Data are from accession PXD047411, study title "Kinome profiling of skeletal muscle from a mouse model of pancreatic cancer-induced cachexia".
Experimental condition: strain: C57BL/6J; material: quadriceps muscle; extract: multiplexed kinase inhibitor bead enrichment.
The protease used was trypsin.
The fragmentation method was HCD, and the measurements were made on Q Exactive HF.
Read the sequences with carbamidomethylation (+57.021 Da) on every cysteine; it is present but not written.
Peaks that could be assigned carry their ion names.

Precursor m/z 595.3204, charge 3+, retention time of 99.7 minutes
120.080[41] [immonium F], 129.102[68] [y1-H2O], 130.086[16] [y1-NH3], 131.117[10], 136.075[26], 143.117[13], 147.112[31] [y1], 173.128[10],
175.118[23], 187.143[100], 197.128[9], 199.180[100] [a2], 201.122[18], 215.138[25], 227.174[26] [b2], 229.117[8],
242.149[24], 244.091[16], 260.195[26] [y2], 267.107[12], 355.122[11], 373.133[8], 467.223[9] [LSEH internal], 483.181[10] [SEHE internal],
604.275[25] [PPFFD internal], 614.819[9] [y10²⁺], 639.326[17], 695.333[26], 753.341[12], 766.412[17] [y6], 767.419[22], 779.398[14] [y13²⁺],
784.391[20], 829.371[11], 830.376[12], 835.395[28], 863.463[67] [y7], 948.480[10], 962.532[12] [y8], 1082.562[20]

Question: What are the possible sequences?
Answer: LILSEHEVPPFFDLK
How sure: 0.99

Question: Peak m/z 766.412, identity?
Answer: You are looking at y6 at m/z 766.412, which corresponds to the last 6 residues (PFFDLK), charge 1+.

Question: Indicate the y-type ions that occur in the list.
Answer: y1, y2, y6, y7, y8, y10 and y13.